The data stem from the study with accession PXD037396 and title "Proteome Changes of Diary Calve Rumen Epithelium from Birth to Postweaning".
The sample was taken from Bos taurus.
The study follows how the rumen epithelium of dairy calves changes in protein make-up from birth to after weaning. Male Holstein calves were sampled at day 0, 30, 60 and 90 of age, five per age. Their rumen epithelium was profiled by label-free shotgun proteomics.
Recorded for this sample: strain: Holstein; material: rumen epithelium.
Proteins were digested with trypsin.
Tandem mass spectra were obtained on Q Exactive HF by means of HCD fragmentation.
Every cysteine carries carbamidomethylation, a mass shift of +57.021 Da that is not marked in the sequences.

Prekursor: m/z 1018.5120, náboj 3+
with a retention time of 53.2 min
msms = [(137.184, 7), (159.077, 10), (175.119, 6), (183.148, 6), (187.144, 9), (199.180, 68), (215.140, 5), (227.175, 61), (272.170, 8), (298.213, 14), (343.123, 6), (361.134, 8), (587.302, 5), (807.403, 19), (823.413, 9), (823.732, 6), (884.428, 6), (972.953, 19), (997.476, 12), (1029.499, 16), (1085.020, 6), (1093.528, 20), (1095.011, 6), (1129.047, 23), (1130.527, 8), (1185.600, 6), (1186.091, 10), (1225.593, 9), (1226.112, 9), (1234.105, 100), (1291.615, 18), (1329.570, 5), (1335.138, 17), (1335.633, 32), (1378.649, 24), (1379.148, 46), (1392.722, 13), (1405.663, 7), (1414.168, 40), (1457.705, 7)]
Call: LLASSDPLAQISEDRPYAELWMGTHPR, firm, 99%
PTMs: none; Explained intensity: 84%; Backbone bonds with an ion: 15 of 26; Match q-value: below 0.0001; Measured neutral mass: 3052.514 Da; Stretches of unproven order: S12-D14, P16-L20, W21-H25
Peak identities:
159.077: int. AS
175.119: y1+
199.180: a2+
227.175: b2+
272.170: y2+
298.213: b3+
361.134: int. ASSD
587.302: b6+
807.403: y13++
884.428: y7+
972.953: y16++
1029.499: y17++
1085.020: y18-NH3++
1093.528: y18++
1129.047: y19++
1185.600: y20++
1225.593: y21-NH3++
1234.105: y21++
1291.615: y22++
1335.138: y23++
1335.633: y23++ isotope
1378.649: y24++
1379.148: y24++ isotope
1405.663: y25-NH3++
1414.168: y25++
1457.705: y12+